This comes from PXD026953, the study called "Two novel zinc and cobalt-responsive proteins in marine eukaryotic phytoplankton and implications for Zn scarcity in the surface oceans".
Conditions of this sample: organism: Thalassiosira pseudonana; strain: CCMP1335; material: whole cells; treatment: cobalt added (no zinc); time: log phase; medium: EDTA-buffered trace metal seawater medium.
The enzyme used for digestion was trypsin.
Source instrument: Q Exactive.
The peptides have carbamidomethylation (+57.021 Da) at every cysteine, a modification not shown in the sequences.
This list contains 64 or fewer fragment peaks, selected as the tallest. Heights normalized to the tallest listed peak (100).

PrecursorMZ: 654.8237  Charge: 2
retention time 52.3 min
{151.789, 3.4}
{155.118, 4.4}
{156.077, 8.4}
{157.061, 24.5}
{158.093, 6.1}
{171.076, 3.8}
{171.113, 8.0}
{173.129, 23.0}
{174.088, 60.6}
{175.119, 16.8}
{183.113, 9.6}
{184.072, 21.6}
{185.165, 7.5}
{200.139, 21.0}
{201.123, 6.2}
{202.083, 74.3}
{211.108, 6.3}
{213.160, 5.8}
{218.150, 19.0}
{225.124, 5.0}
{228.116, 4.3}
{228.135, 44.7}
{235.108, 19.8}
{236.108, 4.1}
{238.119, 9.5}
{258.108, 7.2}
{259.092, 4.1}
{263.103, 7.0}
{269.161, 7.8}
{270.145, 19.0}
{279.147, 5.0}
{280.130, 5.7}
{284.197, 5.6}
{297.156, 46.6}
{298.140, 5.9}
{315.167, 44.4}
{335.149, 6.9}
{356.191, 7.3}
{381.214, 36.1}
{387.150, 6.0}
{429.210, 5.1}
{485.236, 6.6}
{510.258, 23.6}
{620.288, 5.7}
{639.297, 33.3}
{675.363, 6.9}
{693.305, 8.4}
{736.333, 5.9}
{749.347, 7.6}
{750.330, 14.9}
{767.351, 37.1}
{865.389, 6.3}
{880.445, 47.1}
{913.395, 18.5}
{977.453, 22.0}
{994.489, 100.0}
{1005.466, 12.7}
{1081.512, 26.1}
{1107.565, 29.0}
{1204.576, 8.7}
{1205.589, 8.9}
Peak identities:
* 218.150 = y2
* 381.214 = y3
* 510.258 = y4
* 639.297 = y5
* 767.351 = y6
* 880.445 = y7
* 994.489 = y8
* 1107.565 = y9
* 202.083 = b2
* 315.167 = b3
* 429.210 = b4
* 200.139 = y2-H2O
* 201.123 = y2-NH3
* 749.347 = y6-H2O
* 750.330 = y6-NH3
* 977.453 = y8-NH3
* 184.072 = b2-H2O
* 297.156 = b3-H2O
* 298.140 = b3-NH3
* 174.088 = a2
* 228.135 = internal-IN
* 235.108 = internal-YA
* 258.108 = internal-QE
* 259.092 = internal-EE
* 356.191 = internal-NLQ
* 387.150 = internal-QEE
* 485.236 = internal-NLQE
Leading candidate: NSINLQEEYAK [99%]
Mods: none
Theoretical neutral mass: 1307.6357 Da
Intensity explained: 70%
Backbone bonds with an ion: 8 of 10
Measured neutral mass: 1307.633 Da
Order taken from the database: N1-S2, A10-K11